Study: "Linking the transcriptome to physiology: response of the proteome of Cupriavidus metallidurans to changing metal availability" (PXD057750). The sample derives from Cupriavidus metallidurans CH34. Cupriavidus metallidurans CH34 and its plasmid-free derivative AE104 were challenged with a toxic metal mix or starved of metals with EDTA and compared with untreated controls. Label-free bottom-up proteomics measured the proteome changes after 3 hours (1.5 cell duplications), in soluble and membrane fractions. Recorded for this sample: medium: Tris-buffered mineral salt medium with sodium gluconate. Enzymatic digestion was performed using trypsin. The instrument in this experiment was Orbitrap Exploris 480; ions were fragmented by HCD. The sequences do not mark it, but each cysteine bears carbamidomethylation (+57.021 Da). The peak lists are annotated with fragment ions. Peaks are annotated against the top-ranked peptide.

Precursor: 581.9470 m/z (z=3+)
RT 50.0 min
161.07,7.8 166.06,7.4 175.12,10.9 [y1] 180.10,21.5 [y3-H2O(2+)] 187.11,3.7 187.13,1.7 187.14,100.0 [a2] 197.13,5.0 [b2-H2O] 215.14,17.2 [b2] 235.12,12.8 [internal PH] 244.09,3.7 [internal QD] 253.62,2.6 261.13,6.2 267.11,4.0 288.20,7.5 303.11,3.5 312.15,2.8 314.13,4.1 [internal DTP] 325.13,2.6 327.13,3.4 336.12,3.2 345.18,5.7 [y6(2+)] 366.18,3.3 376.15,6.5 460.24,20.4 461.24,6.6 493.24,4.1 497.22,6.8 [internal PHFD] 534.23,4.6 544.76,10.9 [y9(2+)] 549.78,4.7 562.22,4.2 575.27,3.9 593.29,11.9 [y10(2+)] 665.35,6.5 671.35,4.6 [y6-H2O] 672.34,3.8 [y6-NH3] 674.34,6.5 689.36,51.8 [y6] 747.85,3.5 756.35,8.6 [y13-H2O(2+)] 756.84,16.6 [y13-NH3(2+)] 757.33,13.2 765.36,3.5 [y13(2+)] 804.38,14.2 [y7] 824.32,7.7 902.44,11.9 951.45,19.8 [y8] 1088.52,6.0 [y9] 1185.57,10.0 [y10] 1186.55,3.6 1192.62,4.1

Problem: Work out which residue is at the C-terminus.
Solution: R, arginine.

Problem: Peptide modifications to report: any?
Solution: No, none to report.

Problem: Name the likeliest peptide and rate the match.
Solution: TLQDTPHFDPTNTTR
Confidence: 0.99

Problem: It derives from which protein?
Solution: Transcriptional regulator, LysR-family (Rmet_0969, Q1LPS1), residues 83 to 97.

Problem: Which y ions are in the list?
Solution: y1, y6, y7, y8, y9, y10 and y13.

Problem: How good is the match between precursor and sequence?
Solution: Since the calculated m/z is 581.9481, the error works out to -1.8 ppm.